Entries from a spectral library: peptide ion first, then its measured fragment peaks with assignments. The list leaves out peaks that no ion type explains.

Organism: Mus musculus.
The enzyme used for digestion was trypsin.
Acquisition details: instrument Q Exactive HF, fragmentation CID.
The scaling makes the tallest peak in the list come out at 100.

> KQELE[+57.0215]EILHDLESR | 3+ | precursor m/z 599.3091
245.126 <2> [y2-NH3]  262.150 <3> [y2]  316.114 <2> [internal E[+57.0215]E]  378.688 <5> [y6^2+]  386.204 <1> [b3]  391.195 <2> [y3]  411.190 <3> [internal ELE[+57.0215]-H2O]  429.198 <7> [internal ELE[+57.0215]]
435.224 <2> [y7^2+]  495.225 <1> [internal HDLE]  499.281 <2> [b4]  504.275 <8> [y4]  557.256 <3> [internal QELE[+57.0215]]  558.240 <2> [internal ELE[+57.0215]E]  589.317 <2> [b9^2+]  601.299 <1> [y5-H2O]
602.273 <1> [y5-NH3]  619.305 <24> [y5]  640.324 <1> [y10-H2O^2+]  668.327 <1> [b5-NH3]  685.355 <2> [b5]  705.871 <3> [y11^2+]  739.350 <2> [y6-NH3]  756.367 <25> [y6]
814.398 <10> [b6]  869.448 <13> [y7]  927.483 <8> [b7]  982.544 <5> [y8]  1040.568 <6> [b8]  1111.579 <6> [y9]  1292.656 <7> [b10]  1297.634 <6> [y10]
1521.757 <4> [y12-H2O]  1534.778 <4> [b12]  1539.760 <11> [y12]  1649.820 <11> [y13-H2O]  1667.826 <17> [y13]  1795.919 <100> [precursor]
Reliability: 90%